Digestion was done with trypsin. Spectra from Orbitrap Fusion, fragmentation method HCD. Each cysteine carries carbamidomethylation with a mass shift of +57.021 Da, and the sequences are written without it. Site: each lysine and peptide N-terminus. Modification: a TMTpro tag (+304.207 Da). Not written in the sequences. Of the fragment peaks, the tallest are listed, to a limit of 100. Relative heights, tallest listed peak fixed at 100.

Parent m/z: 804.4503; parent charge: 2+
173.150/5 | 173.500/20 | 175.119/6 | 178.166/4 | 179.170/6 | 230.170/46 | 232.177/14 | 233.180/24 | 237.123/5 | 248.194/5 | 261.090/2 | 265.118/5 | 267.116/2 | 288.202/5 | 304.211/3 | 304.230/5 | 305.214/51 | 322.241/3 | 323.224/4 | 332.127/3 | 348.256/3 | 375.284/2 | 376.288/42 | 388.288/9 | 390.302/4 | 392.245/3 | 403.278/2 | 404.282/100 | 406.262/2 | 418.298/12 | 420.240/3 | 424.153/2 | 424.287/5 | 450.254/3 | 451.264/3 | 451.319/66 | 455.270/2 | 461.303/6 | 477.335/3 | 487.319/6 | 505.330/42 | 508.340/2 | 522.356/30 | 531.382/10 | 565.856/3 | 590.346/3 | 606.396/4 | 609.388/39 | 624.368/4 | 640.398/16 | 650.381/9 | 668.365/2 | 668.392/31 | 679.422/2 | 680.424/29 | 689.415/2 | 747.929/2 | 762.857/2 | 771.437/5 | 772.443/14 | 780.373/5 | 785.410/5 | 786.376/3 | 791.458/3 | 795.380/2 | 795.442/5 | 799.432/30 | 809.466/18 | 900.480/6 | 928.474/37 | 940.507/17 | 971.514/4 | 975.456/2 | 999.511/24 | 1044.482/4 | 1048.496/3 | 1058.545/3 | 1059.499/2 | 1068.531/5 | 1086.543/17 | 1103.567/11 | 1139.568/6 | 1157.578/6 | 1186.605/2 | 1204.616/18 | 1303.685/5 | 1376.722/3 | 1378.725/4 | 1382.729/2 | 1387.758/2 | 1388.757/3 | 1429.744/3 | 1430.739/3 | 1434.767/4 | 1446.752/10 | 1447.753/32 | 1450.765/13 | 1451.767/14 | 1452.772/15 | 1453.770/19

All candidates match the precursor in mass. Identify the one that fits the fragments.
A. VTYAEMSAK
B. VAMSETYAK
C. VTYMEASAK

C: VTYMEASAK.

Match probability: 99%
Assigned peaks: y1 = 451.319; y2 = 522.356; y3 = 609.388; y4 = 680.424; y5 = 809.466; y6 = 940.507; y7 = 1103.567; y8 = 1204.616; b1 = 404.282; b2 = 505.330; b3 = 668.392; b4 = 799.432; b5 = 928.474; b6 = 999.511; b7 = 1086.543; b8 = 1157.578; y5-18 = 791.458; y8-18 = 1186.605; b2-18 = 487.319; b3-18 = 650.381; b7-18 = 1068.531; b8-18 = 1139.568; a1 = 376.288; a2 = 477.335; a3 = 640.398; a4 = 771.437; a5 = 900.480; a6 = 971.514; a7 = 1058.545; precursor-18^2 = 795.442; internal TY-28 = 237.123; internal ME = 261.090; internal TY = 265.118; internal MEA = 332.127; internal YME = 424.153; cleaved tag = 305.214